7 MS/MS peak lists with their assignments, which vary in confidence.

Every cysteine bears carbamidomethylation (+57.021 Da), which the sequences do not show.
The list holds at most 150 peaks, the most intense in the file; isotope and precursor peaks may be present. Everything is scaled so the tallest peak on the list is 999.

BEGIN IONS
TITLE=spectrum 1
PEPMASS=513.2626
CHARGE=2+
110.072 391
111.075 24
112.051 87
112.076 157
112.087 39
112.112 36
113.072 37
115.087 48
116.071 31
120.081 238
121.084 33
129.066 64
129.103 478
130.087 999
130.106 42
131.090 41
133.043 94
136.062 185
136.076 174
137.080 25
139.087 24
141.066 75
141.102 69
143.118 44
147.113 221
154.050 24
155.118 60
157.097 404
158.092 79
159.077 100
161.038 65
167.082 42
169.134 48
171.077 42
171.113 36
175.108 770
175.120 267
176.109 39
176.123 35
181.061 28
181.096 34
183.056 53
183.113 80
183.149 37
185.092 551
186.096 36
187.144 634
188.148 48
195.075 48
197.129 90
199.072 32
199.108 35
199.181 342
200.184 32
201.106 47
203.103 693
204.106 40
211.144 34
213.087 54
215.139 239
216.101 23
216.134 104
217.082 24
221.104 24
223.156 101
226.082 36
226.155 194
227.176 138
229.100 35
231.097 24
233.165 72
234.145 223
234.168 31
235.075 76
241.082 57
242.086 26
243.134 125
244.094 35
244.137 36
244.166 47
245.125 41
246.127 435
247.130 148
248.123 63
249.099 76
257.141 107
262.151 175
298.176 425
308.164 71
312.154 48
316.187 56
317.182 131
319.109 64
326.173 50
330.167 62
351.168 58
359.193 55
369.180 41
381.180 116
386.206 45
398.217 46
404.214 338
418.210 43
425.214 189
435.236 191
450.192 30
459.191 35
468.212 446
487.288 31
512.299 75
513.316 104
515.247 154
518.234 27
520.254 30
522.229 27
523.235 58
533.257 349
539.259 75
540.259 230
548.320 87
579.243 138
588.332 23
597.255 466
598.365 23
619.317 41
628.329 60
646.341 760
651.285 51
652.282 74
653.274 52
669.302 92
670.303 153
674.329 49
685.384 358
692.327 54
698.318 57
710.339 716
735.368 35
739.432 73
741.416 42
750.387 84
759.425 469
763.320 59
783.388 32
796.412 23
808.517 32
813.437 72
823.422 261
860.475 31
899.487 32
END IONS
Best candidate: TTILESM(+15.99)SK (prob. 99%)
Mods: oxidation on M7
Molecular formula: C42H76N10O17S
Calculated monoisotopic mass: 1024.5111 Da
Bonds covered: 7 of 8
Annotated peaks: 129.103 (y1-18), 130.087 (y1-17), 130.106 (y1-18 M+1), 131.090 (y1-17 M+1), 147.113 (y1), 175.108 (a2), 185.092 (b2-18), 186.096 (b2-18 M+1), 203.103 (b2), 204.106 (b2 M+1), 216.134 (y2-18), 234.145 (y2), 298.176 (b3-18), 312.154 (int. LES-18), 316.187 (b3), 317.182 (y3-64), 330.167 (int. LES), 381.180 (y3), 404.214 (y4-64), 468.212 (y4), 533.257 (y5-64), 579.243 (y5-18), 597.255 (y5), 646.341 (y6-64), 692.327 (y6-18), 710.339 (y6), 759.425 (y7-64), 823.422 (y7), 860.475 (y8-64)

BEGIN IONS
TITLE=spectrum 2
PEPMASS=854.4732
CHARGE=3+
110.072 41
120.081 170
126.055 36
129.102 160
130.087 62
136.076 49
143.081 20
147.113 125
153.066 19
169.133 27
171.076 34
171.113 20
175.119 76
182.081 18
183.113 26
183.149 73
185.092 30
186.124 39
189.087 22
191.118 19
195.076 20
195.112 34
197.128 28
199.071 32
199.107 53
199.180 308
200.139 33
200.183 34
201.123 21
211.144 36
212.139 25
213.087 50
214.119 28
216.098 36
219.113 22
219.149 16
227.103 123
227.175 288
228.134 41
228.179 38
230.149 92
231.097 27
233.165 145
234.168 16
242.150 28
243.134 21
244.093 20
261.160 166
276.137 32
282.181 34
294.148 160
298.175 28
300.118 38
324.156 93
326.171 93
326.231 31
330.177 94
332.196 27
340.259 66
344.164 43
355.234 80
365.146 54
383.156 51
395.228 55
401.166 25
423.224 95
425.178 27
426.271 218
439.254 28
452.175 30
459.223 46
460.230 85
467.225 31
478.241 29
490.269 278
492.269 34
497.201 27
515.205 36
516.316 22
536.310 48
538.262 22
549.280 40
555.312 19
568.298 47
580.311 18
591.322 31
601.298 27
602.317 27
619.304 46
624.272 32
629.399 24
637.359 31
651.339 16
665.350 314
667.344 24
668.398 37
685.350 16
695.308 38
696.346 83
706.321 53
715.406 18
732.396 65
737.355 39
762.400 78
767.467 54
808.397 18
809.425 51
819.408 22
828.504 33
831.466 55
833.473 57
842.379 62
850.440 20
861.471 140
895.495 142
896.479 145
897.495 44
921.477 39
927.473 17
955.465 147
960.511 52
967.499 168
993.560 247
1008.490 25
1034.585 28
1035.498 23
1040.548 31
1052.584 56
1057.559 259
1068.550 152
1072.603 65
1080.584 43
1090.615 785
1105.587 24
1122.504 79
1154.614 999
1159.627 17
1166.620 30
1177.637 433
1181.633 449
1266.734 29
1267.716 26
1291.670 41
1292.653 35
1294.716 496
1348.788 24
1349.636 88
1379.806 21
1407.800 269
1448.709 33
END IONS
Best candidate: ILLFAAQASHELIPPEVLEPVM(+15.99)K (prob. 99%)
Mods: oxidation on M22
Molecular formula: C119H193N27O33S
Calculated monoisotopic mass: 2560.3975 Da
Bonds covered: 15 of 22
Annotated peaks: 110.072 (H immonium), 120.081 (F immonium), 129.102 (y1-18), 130.087 (y1-17), 147.113 (y1), 199.180 (a2), 200.183 (a2 M+1), 227.175 (b2), 228.179 (b2 M+1), 230.149 (y2-64), 276.137 (y2-18), 294.148 (y2), 324.156 (int. PPE), 326.171 (int. PEV), 332.196 (int. LFA), 340.259 (b3), 344.164 (int. PVM(+15.99)), 423.224 (int. PPEV), 425.178 (int. ASHE), 426.271 (y4-64), 439.254 (int. PEVL), 467.225 (int. SHEL), 490.269 (y4), 536.310 (int. PPEVL), 555.312 (y5-64), 568.298 (int. PEVLE), 591.322 (b11^2), 601.298 (y5-18), 629.399 (b6), 665.350 (int. PPEVLE), 668.398 (y6-64), 732.396 (y6), 767.467 (y7-64), 828.504 (b8), 831.466 (y7), 960.511 (y8), 993.560 (y9-64), 1034.585 (b10-18), 1052.584 (b10), 1057.559 (y9), 1090.615 (y10-64), 1154.614 (y10), 1181.633 (b11), 1294.716 (b12), 1379.806 (a13), 1407.800 (b13)

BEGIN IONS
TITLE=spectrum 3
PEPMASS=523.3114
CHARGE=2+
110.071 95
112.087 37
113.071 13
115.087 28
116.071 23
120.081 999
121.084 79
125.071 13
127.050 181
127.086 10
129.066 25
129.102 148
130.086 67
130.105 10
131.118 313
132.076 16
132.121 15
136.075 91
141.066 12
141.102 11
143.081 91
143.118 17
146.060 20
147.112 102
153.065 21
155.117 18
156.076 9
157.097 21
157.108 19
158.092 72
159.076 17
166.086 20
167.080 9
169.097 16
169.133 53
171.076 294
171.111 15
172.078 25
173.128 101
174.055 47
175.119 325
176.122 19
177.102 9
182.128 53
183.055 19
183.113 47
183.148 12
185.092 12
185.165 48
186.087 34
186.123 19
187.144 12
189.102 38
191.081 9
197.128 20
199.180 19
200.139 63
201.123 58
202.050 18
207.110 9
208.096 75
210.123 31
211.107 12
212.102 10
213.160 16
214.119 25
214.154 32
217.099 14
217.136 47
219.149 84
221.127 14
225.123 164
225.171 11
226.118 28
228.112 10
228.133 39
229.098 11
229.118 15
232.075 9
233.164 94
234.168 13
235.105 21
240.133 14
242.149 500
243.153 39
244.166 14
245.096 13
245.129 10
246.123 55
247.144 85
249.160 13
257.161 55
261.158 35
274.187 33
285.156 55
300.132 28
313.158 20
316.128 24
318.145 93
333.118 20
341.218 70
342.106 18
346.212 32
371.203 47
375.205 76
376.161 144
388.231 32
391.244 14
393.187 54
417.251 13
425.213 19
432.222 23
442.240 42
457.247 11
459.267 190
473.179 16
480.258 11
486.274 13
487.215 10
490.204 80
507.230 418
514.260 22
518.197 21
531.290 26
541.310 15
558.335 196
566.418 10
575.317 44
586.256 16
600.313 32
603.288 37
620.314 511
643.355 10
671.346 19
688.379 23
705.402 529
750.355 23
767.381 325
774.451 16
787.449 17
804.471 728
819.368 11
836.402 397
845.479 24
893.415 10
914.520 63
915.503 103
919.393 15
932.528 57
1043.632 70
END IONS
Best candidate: IQVFVANVR (prob. 99%)
Mods: none
Molecular formula: C48H80N14O12
Calculated monoisotopic mass: 1044.6080 Da
Bonds covered: 8 of 8
Annotated peaks: 112.087 (R-17 immonium), 120.081 (F immonium), 121.084 (F immonium M+1), 143.118 (int. VA-28), 157.108 (y1-18), 158.092 (y1-17), 171.111 (int. VA), 175.119 (y1), 176.122 (y1 M+1), 186.087 (int. AN), 186.123 (int. NV-28), 200.139 (int. QV-28), 214.119 (int. NV), 214.154 (a2), 219.149 (int. VF-28), 225.123 (b2-17), 228.133 (int. QV), 242.149 (b2), 243.153 (b2 M+1), 247.144 (int. VF), 257.161 (y2-17), 274.187 (y2), 285.156 (int. VAN), 341.218 (b3), 346.212 (int. VFV), 371.203 (y3-17), 375.205 (int. QVF), 388.231 (y3), 417.251 (int. VFVA), 432.222 (int. FVAN), 442.240 (y4-17), 459.267 (y4), 541.310 (y5-17), 558.335 (y5), 688.379 (y6-17), 705.402 (y6), 787.449 (y7-17), 804.471 (y7), 915.503 (y8-17), 932.528 (y8)

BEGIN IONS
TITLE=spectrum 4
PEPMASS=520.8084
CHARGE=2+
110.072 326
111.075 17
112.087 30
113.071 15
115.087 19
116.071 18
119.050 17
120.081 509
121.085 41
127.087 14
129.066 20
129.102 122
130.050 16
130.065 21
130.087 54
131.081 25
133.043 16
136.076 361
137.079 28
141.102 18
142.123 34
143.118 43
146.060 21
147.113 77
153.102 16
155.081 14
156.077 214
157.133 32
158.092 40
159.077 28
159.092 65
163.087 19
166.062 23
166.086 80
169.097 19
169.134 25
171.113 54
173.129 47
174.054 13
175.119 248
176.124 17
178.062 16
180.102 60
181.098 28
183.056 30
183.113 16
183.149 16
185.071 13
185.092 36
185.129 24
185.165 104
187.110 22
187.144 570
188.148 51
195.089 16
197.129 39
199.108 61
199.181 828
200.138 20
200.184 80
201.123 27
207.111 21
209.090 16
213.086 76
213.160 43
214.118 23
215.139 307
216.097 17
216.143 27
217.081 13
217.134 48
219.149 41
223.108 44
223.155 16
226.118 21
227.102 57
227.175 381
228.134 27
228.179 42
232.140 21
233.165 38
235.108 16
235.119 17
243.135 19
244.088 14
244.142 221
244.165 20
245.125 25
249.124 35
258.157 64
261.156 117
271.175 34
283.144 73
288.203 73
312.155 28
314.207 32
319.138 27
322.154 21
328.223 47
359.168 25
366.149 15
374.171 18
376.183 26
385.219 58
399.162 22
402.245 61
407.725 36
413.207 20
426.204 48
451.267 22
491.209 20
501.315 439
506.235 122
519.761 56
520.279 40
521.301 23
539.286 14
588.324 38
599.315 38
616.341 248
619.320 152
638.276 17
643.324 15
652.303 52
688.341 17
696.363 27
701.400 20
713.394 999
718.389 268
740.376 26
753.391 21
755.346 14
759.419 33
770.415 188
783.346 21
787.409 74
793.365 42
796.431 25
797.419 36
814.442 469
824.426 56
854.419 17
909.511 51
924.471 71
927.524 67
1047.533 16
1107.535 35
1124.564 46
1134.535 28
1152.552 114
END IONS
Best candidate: IITPDVNLR (prob. 99%)
Mods: none
Molecular formula: C46H81N13O14
Calculated monoisotopic mass: 1039.6026 Da
Bonds covered: 8 of 8
Annotated peaks: 112.087 (R-17 immonium), 158.092 (y1-17), 171.113 (int. TP-28), 175.119 (y1), 176.124 (y1 M+1), 181.098 (int. TP-18), 185.092 (int. PD-28), 187.144 (int. IT-28), 188.148 (int. IT-28 M+1), 197.129 (int. IT-18), 199.108 (int. TP), 199.181 (a2), 200.138 (int. NL-28), 200.184 (a2 M+1), 213.086 (int. PD), 214.118 (int. VN), 215.139 (int. IT), 216.143 (int. IT M+1), 227.175 (b2), 228.134 (int. NL), 228.179 (b2 M+1), 271.175 (y2-17), 288.203 (y2), 312.155 (int. PDV), 328.223 (b3), 385.219 (y3-17), 402.245 (y3), 407.725 (y7^2), 501.315 (y4), 539.286 (int. PDVNL), 599.315 (y5-17), 616.341 (y5), 696.363 (y6-17), 713.394 (y6), 796.431 (y7-18), 797.419 (y7-17), 814.442 (y7), 909.511 (y8-18), 927.524 (y8)

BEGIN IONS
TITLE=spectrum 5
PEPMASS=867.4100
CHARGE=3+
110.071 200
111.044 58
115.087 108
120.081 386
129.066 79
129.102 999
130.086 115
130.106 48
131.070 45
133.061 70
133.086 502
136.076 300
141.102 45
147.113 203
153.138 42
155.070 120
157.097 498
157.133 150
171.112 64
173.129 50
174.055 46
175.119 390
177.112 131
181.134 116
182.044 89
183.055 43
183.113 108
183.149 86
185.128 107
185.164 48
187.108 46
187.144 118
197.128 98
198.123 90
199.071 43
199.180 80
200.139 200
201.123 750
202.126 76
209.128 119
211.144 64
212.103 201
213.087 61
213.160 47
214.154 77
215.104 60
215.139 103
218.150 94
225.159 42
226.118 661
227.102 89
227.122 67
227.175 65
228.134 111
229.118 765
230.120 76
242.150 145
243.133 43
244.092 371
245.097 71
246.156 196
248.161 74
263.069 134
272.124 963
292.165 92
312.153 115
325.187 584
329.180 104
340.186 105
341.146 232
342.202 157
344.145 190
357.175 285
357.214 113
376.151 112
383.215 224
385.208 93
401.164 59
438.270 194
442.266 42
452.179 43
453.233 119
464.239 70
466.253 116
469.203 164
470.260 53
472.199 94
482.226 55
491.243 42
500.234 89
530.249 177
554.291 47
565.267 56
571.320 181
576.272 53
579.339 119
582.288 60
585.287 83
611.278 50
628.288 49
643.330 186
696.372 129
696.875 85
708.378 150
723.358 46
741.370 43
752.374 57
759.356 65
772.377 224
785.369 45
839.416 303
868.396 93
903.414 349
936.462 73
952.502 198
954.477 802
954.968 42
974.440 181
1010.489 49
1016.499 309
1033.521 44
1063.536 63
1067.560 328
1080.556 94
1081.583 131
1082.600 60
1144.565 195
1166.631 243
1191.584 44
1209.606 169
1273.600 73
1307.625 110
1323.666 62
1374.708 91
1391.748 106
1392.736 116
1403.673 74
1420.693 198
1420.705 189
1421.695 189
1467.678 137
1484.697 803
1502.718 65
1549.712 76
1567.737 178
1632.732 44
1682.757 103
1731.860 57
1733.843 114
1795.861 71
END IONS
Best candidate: GVDLDQLLDM(+15.99)PNEQLMELM(+15.99)HAR (prob. 99%)
Mods: oxidation on M10 and oxidation on M19
Molecular formula: C108H178N30O38S3
Calculated monoisotopic mass: 2599.2080 Da
Bonds covered: 16 of 21
Organism: Spodoptera frugiperda
Annotated peaks: 110.071 (H immonium), 129.102 (a2), 130.106 (a2 M+1), 157.097 (b2), 175.119 (y1), 246.156 (y2), 272.124 (b3), 341.146 (int. PNE), 342.202 (int. LLD), 344.145 (int. DLD), 357.175 (int. LDQ), 357.214 (a4), 376.151 (int. LDM(+15.99)), 383.215 (y3), 385.208 (b4), 466.253 (y4-64), 469.203 (int. PNEQ), 470.260 (int. LDQL), 482.226 (b5-18), 500.234 (b5), 530.249 (y4), 579.339 (y5-64), 582.288 (int. PNEQL), 628.288 (b6), 643.330 (y5), 708.378 (y6-64), 772.377 (y6), 839.416 (y7-64), 903.414 (y7), 952.502 (y8-64), 1016.499 (y8), 1080.556 (y9-64), 1144.565 (y9), 1209.606 (y10-64), 1273.600 (y10), 1420.693 (y12-64), 1421.695 (y12-64 M+1), 1467.678 (y12-17), 1484.697 (y12), 1567.737 (y13-64), 1682.757 (y14-64)

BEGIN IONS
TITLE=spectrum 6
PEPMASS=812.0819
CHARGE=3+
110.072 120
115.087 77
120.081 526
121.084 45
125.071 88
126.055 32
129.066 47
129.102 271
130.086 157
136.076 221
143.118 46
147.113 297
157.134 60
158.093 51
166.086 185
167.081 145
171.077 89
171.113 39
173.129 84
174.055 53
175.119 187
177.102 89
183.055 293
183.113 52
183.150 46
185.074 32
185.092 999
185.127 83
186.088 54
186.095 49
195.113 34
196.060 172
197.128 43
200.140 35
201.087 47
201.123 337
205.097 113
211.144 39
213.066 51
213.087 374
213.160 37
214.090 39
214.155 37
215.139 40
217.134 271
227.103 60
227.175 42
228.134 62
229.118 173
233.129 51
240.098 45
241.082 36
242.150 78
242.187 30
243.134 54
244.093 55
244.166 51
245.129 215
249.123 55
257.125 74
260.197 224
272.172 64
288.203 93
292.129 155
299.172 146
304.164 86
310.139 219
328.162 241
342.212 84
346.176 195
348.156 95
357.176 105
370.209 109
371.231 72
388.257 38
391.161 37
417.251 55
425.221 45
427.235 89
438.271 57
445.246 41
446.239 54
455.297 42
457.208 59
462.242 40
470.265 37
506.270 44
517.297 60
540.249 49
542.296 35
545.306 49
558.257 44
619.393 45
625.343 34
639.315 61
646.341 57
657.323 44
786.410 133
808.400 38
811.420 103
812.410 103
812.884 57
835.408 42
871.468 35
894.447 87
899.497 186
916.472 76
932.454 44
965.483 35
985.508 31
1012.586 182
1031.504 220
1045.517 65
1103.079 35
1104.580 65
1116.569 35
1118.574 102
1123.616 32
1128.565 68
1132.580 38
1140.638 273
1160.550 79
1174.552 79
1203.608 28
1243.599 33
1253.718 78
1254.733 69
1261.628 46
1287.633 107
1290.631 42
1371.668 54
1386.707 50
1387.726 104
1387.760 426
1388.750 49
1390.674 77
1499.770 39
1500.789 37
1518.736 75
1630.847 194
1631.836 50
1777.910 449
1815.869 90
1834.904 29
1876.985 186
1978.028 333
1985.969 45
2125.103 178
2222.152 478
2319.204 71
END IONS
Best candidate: DPPFTVFGADLRPEFVEEQLK (prob. 99%)
Mods: none
Molecular formula: C113H168N26O34
Calculated monoisotopic mass: 2433.2216 Da
Bonds covered: 15 of 20
Annotated peaks: 120.081 (F immonium), 121.084 (F immonium M+1), 129.066 (int. GA), 129.102 (y1-18), 130.086 (y1-17), 147.113 (y1), 173.129 (int. TV-28), 177.102 (int. FG-28), 183.113 (int. TV-18), 185.092 (a2), 186.095 (a2 M+1), 195.113 (int. PP), 201.123 (int. TV), 205.097 (int. FG), 213.087 (b2), 214.090 (b2 M+1), 214.155 (int. QL-28), 217.134 (int. PF-28), 227.103 (int. PE), 229.118 (int. DL), 242.150 (int. QL), 242.187 (y2-18), 244.093 (int. GAD), 245.129 (int. PF), 249.123 (int. FT), 260.197 (y2), 292.129 (b3-18), 304.164 (int. VFG), 310.139 (b3), 346.176 (int. PFT), 357.176 (int. GADL), 371.231 (y3-17), 388.257 (y3), 391.161 (int. FGAD), 445.246 (int. PFTV), 457.208 (b4), 517.297 (y4), 540.249 (b5-18), 542.296 (int. PPFTV), 558.257 (b5), 639.315 (b6-18), 646.341 (y5), 657.323 (b6), 932.454 (b9), 1118.574 (y9), 1387.760 (y11), 1630.847 (y14), 1777.910 (y15), 1876.985 (y16), 1978.028 (y17), 2125.103 (y18), 2222.152 (y19), 2319.204 (y20)

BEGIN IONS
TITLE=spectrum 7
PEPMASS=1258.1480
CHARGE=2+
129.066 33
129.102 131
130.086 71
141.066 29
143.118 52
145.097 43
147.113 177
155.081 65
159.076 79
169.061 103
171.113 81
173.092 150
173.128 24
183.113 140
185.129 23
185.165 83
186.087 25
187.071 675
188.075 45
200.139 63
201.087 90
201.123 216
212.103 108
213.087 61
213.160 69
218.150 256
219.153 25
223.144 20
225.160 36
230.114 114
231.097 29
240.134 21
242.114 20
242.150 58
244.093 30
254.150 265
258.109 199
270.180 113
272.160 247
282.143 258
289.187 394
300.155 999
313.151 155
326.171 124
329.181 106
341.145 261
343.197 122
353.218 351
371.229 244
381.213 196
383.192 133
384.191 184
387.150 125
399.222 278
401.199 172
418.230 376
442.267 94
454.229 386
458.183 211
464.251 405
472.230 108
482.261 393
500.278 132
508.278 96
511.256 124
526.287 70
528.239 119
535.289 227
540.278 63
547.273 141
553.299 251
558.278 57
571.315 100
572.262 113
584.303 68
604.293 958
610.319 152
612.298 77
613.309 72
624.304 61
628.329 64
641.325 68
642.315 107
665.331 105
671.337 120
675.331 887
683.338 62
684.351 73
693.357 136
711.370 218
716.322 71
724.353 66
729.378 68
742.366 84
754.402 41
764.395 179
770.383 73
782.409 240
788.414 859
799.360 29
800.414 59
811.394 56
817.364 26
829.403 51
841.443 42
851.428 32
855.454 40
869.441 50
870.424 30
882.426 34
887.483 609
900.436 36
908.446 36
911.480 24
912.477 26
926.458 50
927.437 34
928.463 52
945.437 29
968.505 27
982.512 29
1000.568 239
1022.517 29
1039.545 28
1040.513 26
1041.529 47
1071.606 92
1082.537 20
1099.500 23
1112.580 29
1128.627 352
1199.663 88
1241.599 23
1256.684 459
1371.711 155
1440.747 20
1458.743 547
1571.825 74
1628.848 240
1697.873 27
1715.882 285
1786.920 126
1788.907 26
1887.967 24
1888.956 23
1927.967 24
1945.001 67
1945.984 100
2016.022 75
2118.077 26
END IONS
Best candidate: EGLVTAGTASGISDGAGAIVLAGEEAAK (prob. 50%); or EGIVTAGTASGISDGAGAIVLAGEEAAK (prob. 50%)
Annotated peaks for the leading candidate: 129.066 (int. AG), 129.102 (y1-18), 130.086 (y1-17), 143.118 (int. GL-28), 145.097 (int. TA-28), 147.113 (y1), 155.081 (int. TA-18), 159.076 (a2), 169.061 (b2-18), 171.113 (int. GL), 173.092 (int. TA), 185.129 (int. AI), 185.165 (int. LV-28), 186.087 (int. GAG), 187.071 (b2), 188.075 (b2 M+1), 200.139 (y2-18), 201.087 (int. EA), 201.123 (y2-17), 212.103 (int. TAG-18), 213.160 (int. LV), 218.150 (y2), 219.153 (y2 M+1), 230.114 (int. TAG), 242.150 (int. GAI), 244.093 (int. DGA), 258.109 (int. AGE), 270.180 (int. GLV), 272.160 (a3), 282.143 (b3-18), 289.187 (y3), 300.155 (b3), 329.181 (int. VTAG), 371.229 (a4), 381.213 (b4-18), 387.150 (int. AGEE), 399.222 (b4), 401.199 (y4-17), 418.230 (y4), 482.261 (b5-18), 547.273 (y5), 553.299 (b6-18), 604.293 (y6), 610.319 (b7-18), 628.329 (b7), 675.331 (y7), 711.370 (b8-18), 729.378 (b8), 782.409 (b9-18), 788.414 (y8), 800.414 (b9), 869.441 (b10-18), 887.483 (y9), 926.458 (b11-18), 1000.568 (y10), 1039.545 (b12-18), 1071.606 (y11), 1128.627 (y12), 1199.663 (y13), 1241.599 (b14-18), 1371.711 (y15), 1458.743 (y16), 1571.825 (y17), 1628.848 (y18), 1697.873 (y19-18), 1715.882 (y19), 1786.920 (y20), 1887.967 (y21), 1888.956 (y21 M+1), 1927.967 (y22-17), 1945.001 (y22), 2016.022 (y23)

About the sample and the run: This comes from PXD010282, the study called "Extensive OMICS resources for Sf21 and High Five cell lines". Species in the dataset: Spodoptera frugiperda and Trichoplusia ni. Proteins were proteolysed with trypsin. Note that fragments of known charge are reported as if singly charged.